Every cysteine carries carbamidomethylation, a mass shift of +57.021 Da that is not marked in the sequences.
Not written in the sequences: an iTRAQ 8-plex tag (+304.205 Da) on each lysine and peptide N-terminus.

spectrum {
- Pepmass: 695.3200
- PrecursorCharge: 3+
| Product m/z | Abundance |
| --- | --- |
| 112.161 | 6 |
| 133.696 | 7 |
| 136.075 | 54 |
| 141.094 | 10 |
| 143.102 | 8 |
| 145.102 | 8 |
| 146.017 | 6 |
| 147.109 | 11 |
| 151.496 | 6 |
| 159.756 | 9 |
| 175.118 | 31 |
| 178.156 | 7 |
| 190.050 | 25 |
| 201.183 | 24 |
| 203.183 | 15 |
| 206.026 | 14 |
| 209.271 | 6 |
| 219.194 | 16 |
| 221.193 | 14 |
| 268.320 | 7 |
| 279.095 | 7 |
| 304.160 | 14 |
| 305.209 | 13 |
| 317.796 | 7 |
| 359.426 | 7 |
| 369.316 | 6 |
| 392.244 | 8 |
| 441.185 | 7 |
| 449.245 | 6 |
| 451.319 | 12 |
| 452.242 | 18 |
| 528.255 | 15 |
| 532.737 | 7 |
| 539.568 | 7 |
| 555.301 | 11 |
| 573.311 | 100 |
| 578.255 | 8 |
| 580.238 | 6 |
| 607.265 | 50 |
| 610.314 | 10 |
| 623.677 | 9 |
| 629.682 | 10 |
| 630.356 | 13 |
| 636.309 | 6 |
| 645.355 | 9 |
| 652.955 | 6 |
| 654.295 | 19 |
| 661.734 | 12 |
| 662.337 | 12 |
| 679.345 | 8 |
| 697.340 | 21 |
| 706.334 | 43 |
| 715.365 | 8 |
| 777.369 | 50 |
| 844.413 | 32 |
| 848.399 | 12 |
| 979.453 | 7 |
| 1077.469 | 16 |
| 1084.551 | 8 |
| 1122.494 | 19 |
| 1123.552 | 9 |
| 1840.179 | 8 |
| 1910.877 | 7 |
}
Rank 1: M(ox)GTSFYDNAAVSSEQ(deam)R
Reliability: high, 99%
Modified residues: oxidation on M1 and deamidation on Q15 | Calculated monoisotopic mass: 2082.9471 Da | Explained intensity: 40% | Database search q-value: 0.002 | Protein's organism: Phaeodactylum tricornutum | Residues the ladder does not order: G2-T3, S12-E14
Peak assignments: 136.075 immonium Y | 175.118 y1 | 304.160 y2 | 305.209 cleaved tag | 452.242 b1 | 607.265 y5 | 610.314 b3 | 697.340 b4 | 706.334 y6 | 777.369 y7 | 844.413 b5 | 848.399 y8 | 1077.469 y10 | 1122.494 b7

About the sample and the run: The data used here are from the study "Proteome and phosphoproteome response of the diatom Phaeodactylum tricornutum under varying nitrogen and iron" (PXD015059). The origin of the sample is Phaeodactylum tricornutum. The sample: material: cells. Protease used: trypsin. Recorded on LTQ Orbitrap Velos.